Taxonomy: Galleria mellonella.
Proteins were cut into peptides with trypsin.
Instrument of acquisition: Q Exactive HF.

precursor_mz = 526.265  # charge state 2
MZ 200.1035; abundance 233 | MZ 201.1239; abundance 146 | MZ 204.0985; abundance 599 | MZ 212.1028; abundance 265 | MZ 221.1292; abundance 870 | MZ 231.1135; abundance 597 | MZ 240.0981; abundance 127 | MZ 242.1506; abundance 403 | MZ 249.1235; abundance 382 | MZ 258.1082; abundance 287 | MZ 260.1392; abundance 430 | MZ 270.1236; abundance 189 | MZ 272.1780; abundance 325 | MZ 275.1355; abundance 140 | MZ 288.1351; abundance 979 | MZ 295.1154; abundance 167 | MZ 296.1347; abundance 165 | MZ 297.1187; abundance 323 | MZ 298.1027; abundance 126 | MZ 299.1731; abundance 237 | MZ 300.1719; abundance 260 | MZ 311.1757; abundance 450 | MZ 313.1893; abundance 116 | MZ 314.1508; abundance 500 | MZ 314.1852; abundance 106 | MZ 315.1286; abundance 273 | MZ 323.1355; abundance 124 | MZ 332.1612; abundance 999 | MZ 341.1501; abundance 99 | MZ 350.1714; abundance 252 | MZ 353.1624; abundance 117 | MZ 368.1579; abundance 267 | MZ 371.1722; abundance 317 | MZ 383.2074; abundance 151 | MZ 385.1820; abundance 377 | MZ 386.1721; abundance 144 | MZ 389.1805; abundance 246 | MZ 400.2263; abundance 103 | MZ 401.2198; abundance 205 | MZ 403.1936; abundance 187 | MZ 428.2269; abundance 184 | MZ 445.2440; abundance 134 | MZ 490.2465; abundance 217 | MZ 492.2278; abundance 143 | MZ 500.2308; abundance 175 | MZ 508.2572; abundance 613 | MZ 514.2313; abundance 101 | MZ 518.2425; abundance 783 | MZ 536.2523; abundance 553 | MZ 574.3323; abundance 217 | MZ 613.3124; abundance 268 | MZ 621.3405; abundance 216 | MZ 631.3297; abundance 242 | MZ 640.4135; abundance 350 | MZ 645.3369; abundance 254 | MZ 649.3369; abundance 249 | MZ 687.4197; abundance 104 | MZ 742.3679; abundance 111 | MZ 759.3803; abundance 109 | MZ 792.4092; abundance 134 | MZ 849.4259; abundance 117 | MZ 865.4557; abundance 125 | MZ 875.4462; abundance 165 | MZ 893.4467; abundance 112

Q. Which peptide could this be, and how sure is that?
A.
1) FTTWIQANA (0.99)

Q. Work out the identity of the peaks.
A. 204.0985 y2 | 221.1292 a2 | 231.1135 b2-H2O | 249.1235 b2 | 258.1082 y3-NH3 | 275.1355 y3 | 313.1893 internal IQA | 332.1612 b3-H2O | 350.1714 b3 | 371.1722 internal TTW-H2O | 383.2074 internal TWI-H2O | 385.1820 y4-H2O | 386.1721 y4-NH3 | 389.1805 internal TTW | 401.2198 internal TWI | 403.1936 y4 | 428.2269 internal WIQ | 508.2572 a4 | 518.2425 b4-H2O | 536.2523 b4 | 621.3405 a5 | 631.3297 b5-H2O | 649.3369 b5 | 759.3803 b6-H2O

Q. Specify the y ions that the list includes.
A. y2, y3 and y4.

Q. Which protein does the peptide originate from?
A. trypsin (LOC113518463, Q961Y0), residues 247 to 255.

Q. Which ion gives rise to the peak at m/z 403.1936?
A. m/z 403.1936 is assigned as y4, that is, the last 4 residues (QANA), charge 1+.

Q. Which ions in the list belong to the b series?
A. b2, b3, b4 and b5.